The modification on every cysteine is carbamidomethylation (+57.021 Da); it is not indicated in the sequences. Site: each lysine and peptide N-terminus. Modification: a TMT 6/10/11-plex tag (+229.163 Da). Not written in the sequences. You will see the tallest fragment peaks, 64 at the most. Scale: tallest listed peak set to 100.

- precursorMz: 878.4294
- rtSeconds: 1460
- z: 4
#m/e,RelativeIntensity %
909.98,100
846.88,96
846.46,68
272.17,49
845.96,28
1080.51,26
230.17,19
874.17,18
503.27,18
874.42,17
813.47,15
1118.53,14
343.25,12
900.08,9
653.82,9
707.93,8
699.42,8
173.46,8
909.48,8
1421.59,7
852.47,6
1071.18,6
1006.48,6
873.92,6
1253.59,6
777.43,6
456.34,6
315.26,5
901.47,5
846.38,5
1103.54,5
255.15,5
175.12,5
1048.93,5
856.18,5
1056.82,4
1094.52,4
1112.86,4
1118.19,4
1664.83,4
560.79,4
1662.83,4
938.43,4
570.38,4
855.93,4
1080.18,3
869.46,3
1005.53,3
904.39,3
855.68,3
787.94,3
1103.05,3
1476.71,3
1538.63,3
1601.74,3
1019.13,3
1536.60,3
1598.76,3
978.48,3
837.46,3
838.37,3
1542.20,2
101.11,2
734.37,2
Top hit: LLNENPFKCEDPCEGEN(deam)KCSEPR [very strong, 99%]
Monoisotopic mass: 3509.6834 Da
Precursor error: +1.5 ppm
Intensity explained: 70%
Backbone bonds with an ion: 14 of 22
Protein match: A-kinase anchor protein 4 (AKAP4, Q5JQC9)
Location: 637-659
Organism: Homo sapiens
Order not shown by the fragments: P6-K8, P12-E14, G15-E16, K18-E21
Identified fragments: b(11)++ at 909.98, y(12)++ at 846.88, y(2)+ at 272.17, b(21)+++ at 1080.51, cleaved tag at 230.17, prec-NH3++++ at 874.17, y(6)++ at 503.27, prec-NH3++++ isotope at 874.42, b(5)+ at 813.47, b(1)+ at 343.25, y(18)+++ at 900.08, y(9)++ at 653.82, b(8)++ at 707.93, b(4)+ at 699.42, b(10)++ at 852.47, internal-PFKCED at 1006.48, b(17)++ at 1253.59, b(2)+ at 456.34, a(1)+ at 315.26, b(11)-NH3++ at 901.47, y(7)-NH3+ at 1103.54, y(2)-NH3+ at 255.15, y(1)+ at 175.12, y(15)++ at 1048.93, y(22)+++ at 1056.82, b(14)-NH3++ at 1094.52, b(22)+++ at 1112.86, y(7)++ at 560.79, b(3)+ at 570.38, y(6)+ at 1005.53, y(13)++ at 904.39, b(9)++ at 787.94, b(14)++ at 1103.05, y(21)+++ at 1019.13, y(12)-NH3++ at 838.37, internal-KCSE at 734.37

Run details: The sample analysed here came from Homo sapiens. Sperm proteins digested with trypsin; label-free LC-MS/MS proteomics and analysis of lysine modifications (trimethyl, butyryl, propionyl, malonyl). The sample: material: sperm from semen; clinical group: normal. enzyme=trypsin. Peptides were fragmented with HCD and the spectra were recorded on Orbitrap Fusion.